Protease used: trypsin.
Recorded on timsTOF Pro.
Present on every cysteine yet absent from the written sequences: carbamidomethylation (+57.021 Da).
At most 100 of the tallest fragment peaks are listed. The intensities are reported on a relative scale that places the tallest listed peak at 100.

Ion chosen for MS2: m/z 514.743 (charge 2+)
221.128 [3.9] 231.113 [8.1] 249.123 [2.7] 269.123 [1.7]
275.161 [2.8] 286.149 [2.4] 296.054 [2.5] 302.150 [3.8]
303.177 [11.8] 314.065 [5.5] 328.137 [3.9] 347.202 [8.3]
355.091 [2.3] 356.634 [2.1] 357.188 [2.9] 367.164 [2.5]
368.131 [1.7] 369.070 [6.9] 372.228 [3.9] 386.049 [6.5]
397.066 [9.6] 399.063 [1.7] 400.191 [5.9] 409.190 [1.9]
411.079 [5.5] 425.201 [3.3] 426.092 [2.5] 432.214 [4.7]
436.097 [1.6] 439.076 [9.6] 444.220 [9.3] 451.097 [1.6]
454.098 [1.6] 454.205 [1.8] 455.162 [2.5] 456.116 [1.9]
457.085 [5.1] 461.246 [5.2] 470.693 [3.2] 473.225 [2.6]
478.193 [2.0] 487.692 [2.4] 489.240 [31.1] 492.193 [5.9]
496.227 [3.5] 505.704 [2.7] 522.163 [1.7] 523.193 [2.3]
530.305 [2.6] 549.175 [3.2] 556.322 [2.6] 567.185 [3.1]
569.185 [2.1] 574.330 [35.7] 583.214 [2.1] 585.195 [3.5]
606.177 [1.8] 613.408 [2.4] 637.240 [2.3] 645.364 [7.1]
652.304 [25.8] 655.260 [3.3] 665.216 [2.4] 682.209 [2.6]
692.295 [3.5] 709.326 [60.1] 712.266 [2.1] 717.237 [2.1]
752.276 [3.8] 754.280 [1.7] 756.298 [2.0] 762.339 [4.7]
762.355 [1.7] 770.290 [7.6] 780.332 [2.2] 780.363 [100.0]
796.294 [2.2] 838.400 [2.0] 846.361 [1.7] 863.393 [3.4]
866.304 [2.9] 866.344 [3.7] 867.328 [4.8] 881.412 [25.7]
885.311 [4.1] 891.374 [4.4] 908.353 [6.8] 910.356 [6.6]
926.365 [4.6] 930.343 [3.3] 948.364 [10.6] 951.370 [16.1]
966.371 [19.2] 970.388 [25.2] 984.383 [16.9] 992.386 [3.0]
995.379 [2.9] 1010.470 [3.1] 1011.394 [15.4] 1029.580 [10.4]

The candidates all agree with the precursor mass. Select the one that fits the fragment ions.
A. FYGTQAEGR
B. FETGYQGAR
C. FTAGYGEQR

FTAGYGEQR (C). The counts of b and y ions that match are 2 for A, 2 for B and 7 for C.

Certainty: secure, 99%
Fragment ions: 303.18 = y(2); 489.24 = y(4); 652.30 = y(5); 709.33 = y(6); 780.36 = y(7); 881.41 = y(8); 249.12 = b(2); 286.15 = y(2)-NH3; 692.30 = y(6)-NH3; 762.36 = y(7)-H2O; 863.39 = y(8)-H2O; 231.11 = b(2)-H2O; 302.15 = b(3)-H2O; 221.13 = a(2); 478.19 = internal YGEQ